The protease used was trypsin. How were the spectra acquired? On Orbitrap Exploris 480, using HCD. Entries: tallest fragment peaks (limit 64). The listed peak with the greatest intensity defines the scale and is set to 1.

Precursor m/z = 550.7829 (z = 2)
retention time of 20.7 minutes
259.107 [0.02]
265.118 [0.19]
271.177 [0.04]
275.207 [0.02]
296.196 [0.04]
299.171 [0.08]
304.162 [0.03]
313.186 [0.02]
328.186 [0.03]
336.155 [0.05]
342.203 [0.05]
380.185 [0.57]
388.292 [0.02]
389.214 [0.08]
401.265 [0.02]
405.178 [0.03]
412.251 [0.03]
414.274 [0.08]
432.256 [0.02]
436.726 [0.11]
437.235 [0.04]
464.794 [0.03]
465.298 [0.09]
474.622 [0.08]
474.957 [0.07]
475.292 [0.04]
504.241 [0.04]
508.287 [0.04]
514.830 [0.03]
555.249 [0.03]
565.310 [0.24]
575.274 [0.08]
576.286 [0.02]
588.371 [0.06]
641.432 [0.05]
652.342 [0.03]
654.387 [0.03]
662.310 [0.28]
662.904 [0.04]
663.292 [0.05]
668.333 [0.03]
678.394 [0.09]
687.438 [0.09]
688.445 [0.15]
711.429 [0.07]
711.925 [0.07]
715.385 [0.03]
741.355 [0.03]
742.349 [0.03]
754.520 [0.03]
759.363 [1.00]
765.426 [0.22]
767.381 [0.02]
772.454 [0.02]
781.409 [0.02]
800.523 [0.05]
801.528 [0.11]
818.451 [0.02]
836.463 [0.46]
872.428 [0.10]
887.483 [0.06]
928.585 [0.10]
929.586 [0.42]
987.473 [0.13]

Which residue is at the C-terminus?
Arginine, written R.

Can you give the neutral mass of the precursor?
1099.551 Da, where the mass equals 2 times (m/z − 1.00728).

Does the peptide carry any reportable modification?
No modification to report.

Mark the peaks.
759.363,y7+
380.185,y7++
662.310,y6+
987.473,y9+
436.726,y8++
389.214,y3+
575.274,y5+
342.203,b3+
504.241,y4+
741.355,y7-H2O+

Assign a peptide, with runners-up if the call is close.
IDLPSADVDR
Conf.: 99%
Probably co-isolated: AVGAIVAELKK/2 at m/z 549.85, with y2+ 275.207, b4+ 299.171, y3+ 388.292, y5+ 588.371, y6+ 687.438, y7+ 800.523, y9+ 928.585